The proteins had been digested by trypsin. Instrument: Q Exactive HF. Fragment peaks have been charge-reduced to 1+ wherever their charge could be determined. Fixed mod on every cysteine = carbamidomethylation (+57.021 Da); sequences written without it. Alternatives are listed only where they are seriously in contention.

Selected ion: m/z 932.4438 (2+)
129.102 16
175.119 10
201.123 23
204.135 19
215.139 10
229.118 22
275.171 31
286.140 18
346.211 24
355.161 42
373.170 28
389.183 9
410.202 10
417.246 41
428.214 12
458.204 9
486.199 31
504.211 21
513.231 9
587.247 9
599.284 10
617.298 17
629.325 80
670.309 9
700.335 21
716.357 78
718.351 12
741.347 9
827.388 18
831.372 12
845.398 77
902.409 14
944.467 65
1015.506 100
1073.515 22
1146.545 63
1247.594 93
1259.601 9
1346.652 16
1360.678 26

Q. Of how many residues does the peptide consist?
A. A total of 19 residues.

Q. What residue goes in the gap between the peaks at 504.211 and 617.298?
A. The distance between the peaks is 113.087, which fits the residue mass of leucine or isoleucine (L/I), 113.084.

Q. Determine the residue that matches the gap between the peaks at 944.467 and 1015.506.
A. Taking the difference yields 71.039, in agreement with alanine (A), residue mass 71.037.

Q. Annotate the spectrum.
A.
ion	m/z
y2+ +GK	204.14
y3+ +A	275.17
y4+ +A	346.21
y5+ +A	417.25
y7+ +PD	629.33
y8+ +S	716.36
y9+ +E	845.40
y10+ +V	944.47
y11+ +A	1015.51
y12+ +M	1146.55
y13+ +T	1247.59
y14+ +L	1360.68
b2+ +DL	229.12
b3+ +G	286.14
b4+ +S	373.17
b5+ +M	504.21
b6+ +L	617.30
b7+ +T	718.35
y1-H2O+	129.10
y9-H2O+	827.39
b4-H2O+	355.16
b5-H2O+	486.20
b6-H2O+	599.28
b7-H2O+	700.34
b8-H2O+	831.37
b9-H2O+	902.41
a2+	201.12
int(LT)	215.14
int(LGSM)	389.18

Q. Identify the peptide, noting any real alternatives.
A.
- DLGSMLTMAVESPDAAAGK (prob. 99%)

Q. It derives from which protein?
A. NAD-dependent epimerase/dehydratase domain-containing protein (LOC100829026, I1H2M6), residues 263 to 281.

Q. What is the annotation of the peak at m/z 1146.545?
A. Identity of m/z 1146.545: y12+ - the last 12 residues (MAVESPDAAAGK), charge 1+.

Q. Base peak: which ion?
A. What appears at m/z 1015.506 is y11+, namely the last 11 residues (AVESPDAAAGK), charge 1+.